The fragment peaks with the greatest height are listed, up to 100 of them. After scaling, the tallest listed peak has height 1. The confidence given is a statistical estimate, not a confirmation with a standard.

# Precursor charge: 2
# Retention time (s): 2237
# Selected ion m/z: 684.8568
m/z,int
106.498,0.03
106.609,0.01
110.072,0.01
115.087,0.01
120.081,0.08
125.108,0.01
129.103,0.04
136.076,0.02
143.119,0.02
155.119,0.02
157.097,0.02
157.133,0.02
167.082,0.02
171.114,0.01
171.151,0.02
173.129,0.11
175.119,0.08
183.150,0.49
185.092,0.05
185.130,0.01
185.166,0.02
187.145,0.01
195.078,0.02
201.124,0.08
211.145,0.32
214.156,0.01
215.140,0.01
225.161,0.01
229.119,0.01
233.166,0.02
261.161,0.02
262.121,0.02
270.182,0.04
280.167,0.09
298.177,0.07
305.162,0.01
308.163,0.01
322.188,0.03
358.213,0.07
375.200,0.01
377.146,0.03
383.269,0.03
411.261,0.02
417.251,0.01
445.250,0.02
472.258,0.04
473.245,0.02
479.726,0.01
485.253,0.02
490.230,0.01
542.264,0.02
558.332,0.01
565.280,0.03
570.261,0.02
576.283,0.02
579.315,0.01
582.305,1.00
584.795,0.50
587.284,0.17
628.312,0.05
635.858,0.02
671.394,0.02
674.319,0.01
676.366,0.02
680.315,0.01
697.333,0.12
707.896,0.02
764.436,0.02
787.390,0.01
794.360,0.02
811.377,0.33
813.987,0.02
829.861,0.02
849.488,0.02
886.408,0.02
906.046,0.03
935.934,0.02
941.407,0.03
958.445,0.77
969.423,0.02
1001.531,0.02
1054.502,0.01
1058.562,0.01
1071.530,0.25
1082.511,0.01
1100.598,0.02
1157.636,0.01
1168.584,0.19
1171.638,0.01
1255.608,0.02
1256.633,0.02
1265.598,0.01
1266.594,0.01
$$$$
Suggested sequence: LSPLFNDPYFR
ID confidence: very strong, 99%
Other possibilities: none close
Modified residues: none | Chemical formula: C66H93N15O17 | Monoisotopic mass: 1367.6874 Da | Error: +8.5 ppm | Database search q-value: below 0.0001 | Protein match: Homocysteine biosynthesis enzyme sulfur-incorporation domain-containing protein (DVU_2938, Q727B7) | Location: 207-217 | Neutral mass: 1367.699 Da | Order taken from the database: none
Fragment ions:
| m/z | ion |
|---|---|
| 120.081 | Imm-F |
| 136.076 | Imm-Y |
| 157.097 | internal-SP-CO |
| 167.082 | internal-SP-H2O |
| 173.129 | a2 |
| 175.119 | y1 |
| 183.150 | internal-PL-CO |
| 185.092 | internal-SP |
| 201.124 | b2 |
| 211.145 | internal-PL |
| 233.166 | internal-LF-CO |
| 261.161 | internal-LF |
| 262.121 | internal-FN |
| 270.182 | a3 |
| 280.167 | b3-H2O |
| 298.177 | b3 |
| 305.162 | y2-NH3 |
| 322.188 | y2 |
| 358.213 | internal-PLF |
| 377.146 | internal-FND |
| 383.269 | a4 |
| 411.261 | b4 |
| 472.258 | internal-PLFN |
| 479.726 | y7++ |
| 485.253 | y3 |
| 490.230 | internal-LFND |
| 558.332 | b5 |
| 565.280 | y4-NH3 |
| 576.283 | y9-NH3++ |
| 582.305 | y4 |
| 584.795 | y9++ |
| 587.284 | internal-PLFND |
| 628.312 | y10++ |
| 697.333 | y5 |
| 811.377 | y6 |
| 958.445 | y7 |
| 1054.502 | y8-NH3 |
| 1071.530 | y8 |
| 1168.584 | y9 |
| 1255.608 | y10 |

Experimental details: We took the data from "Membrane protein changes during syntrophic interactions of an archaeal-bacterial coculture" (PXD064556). Species listed for the study: Nitratidesulfovibrio vulgaris str. Hildenborough and Methanococcus maripaludis S2. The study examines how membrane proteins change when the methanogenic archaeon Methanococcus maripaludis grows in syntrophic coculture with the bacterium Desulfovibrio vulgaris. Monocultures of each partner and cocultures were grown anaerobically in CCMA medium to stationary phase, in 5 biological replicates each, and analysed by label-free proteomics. Recorded for this sample: material: whole cells; medium: CCMA medium, anaerobic, 37 °C; time: stationary phase. The enzyme used for digestion was trypsin. Precursors were fragmented using HCD; instrument: Orbitrap Exploris 480.